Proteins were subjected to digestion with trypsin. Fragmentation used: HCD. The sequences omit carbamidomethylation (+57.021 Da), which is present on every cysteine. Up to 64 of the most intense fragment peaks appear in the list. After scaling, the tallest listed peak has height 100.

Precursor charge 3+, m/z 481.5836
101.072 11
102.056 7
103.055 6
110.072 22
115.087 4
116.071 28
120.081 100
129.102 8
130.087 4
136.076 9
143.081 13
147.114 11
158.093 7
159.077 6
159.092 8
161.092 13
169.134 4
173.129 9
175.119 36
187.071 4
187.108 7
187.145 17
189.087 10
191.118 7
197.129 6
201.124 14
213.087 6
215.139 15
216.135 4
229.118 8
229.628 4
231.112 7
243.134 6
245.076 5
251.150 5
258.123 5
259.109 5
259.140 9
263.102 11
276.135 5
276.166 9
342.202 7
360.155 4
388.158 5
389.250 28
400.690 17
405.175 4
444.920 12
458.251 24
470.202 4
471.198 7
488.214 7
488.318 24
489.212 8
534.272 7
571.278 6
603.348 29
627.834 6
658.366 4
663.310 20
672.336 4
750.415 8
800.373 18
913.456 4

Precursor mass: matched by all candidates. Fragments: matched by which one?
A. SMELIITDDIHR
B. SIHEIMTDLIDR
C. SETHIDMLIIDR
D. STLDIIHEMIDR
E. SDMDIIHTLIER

Answer: D
Matched ions (b and y): 1 for A, 2 for B, 1 for C, 8 for D and 1 for E.

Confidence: very high, 99%
Fragment matches:
| m/z | ion |
|---|---|
| 102.056 | Imm-E |
| 110.072 | Imm-H |
| 158.093 | y1-NH3+ |
| 161.092 | a2+ |
| 175.119 | y1+ |
| 189.087 | b2+ |
| 342.202 | int. LDI |
| 400.690 | y6++ |
| 534.272 | y4+ |
| 627.834 | y10++ |
| 663.310 | y5+ |
| 800.373 | y6+ |
| 913.456 | y7+ |